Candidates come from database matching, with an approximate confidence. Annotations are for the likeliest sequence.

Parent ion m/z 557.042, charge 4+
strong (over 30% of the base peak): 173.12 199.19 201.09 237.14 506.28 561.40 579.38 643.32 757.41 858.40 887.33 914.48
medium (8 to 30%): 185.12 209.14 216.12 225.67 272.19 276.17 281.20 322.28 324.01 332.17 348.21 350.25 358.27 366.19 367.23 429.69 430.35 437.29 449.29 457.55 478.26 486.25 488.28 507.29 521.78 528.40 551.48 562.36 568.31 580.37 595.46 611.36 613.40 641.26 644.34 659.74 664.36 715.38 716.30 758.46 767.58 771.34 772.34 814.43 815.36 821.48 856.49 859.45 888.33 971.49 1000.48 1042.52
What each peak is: [(185.12, "y1"), (209.14, "a2"), (237.14, "b2"), (272.19, "y2"), (322.28, "y5++ or a3"), (332.17, "b3-H2O"), (350.25, "b3"), (429.69, "y7++"), (478.26, "b4"), (486.25, "y8++"), (488.28, "y4-H2O"), (506.28, "y4"), (507.29, "y4 13C"), (521.78, "y9++"), (561.40, "b5-H2O"), (562.36, "b5-H2O 13C"), (579.38, "b5"), (580.37, "b5 13C"), (595.46, "y10++"), (643.32, "y5"), (644.34, "y5 13C"), (659.74, "y11++"), (767.58, "y13++"), (771.34, "y6"), (858.40, "y7"), (859.45, "y7 13C"), (971.49, "y8"), (1042.52, "y9")]
Candidate sequences: {"HVIQTLSQEFALSQHPHSR[Label:13C(6)15N(4)]": "99%"}
Monoisotopic mass: 2224.1377 Da; Matched intensity: 46%; Protein: Protein VAC14 homolog (VAC14, Q08AM6); Position in protein: 51-69

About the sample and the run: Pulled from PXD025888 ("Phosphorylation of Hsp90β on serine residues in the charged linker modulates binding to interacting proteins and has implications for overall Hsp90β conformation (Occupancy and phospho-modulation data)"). The sample was sourced from Homo sapiens. Instrument used: Orbitrap Fusion. The fragment scans are low resolution (about ±0.5 m/z).